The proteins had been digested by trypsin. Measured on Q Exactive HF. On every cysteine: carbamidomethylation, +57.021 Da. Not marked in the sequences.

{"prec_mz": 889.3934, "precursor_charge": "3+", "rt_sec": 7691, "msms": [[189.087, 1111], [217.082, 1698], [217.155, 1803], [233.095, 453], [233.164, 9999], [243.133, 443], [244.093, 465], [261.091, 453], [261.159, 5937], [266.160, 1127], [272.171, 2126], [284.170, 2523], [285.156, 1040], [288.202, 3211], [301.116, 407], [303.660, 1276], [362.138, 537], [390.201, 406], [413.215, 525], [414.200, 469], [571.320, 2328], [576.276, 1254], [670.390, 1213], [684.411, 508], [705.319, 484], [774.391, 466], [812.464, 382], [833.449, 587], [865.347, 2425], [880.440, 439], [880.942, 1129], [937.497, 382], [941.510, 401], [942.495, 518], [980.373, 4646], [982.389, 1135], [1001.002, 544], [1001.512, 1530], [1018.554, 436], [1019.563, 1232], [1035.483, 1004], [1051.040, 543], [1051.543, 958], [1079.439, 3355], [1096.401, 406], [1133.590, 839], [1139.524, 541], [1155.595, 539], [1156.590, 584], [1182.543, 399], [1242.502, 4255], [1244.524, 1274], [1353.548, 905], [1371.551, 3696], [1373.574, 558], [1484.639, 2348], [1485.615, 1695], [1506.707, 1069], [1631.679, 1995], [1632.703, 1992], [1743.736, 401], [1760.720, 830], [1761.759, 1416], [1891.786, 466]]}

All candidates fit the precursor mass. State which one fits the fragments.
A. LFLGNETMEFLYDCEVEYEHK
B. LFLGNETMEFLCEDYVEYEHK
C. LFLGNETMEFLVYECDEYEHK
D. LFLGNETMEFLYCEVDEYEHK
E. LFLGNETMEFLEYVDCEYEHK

The answer is E.

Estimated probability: 90%
Fragment assignments:
284.170: y2
413.215: y3
576.276: y4
705.319: y5
865.347: y6
980.373: y7
1079.439: y8
1242.502: y9
1371.551: y10
1484.639: y11
1631.679: y12
1760.720: y13
1891.786: y14
261.159: b2
1035.483: b9
1182.543: b10
266.160: y2-H2O
1353.548: y10-H2O
1743.736: y13-NH3
233.164: a2
233.095: int TM
243.133: int LE
244.093: int NE
261.091: int ME
285.156: int LGN
362.138: int ETM
390.201: int EFL
414.200: int LGNE